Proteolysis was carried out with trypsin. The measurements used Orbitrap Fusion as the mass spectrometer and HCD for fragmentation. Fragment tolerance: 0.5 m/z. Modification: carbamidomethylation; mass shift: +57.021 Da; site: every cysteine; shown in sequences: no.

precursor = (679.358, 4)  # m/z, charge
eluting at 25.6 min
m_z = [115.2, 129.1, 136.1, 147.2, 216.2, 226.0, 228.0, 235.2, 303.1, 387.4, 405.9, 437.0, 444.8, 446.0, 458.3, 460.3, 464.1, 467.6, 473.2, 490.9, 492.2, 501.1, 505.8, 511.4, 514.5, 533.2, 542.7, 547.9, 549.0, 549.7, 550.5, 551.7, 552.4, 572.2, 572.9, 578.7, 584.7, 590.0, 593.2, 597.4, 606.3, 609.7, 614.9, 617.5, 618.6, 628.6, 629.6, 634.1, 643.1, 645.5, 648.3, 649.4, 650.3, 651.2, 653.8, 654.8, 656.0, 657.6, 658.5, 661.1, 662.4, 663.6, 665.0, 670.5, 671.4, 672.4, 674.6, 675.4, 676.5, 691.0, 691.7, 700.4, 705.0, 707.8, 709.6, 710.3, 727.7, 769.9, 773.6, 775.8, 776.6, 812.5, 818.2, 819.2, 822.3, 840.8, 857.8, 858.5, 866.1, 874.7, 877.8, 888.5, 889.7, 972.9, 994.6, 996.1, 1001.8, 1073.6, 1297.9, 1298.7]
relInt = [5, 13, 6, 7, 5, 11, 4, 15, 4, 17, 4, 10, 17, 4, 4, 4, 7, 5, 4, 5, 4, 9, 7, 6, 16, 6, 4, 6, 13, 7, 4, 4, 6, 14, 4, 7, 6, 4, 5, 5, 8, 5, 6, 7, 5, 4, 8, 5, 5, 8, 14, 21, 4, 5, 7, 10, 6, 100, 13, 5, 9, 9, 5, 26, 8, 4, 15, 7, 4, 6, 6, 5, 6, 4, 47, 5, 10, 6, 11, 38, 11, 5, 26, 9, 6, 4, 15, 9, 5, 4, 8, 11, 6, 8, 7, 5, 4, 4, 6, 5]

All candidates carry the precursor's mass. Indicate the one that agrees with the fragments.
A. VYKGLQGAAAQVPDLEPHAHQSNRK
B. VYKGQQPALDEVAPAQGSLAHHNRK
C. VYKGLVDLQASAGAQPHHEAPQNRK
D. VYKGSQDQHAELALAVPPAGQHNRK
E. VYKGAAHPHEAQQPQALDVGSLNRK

It's E: VYKGAAHPHEAQQPQALDVGSLNRK.

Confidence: very high
Ions assigned: y6-NH3 or y18-H2O^3+ = 657.6; y22^3+ = 775.8; y12^2+ = 649.4; y7^2+ = 387.4; y8^2+ = 444.8; b16^2+ = 857.8; a2 = 235.2; y6 = 674.6; b18^3+ = 648.3; y1-H2O = 129.1; y8 = 888.5; y7 = 773.6; b7 = 727.7; y16^2+ = 877.8; b12^2+ = 645.5; y1 = 147.2; y5 = 617.5; imm Y = 136.1; y8 M+1 = 889.7; y12 = 1297.9; y12 M+1 = 1298.7; y9 = 1001.8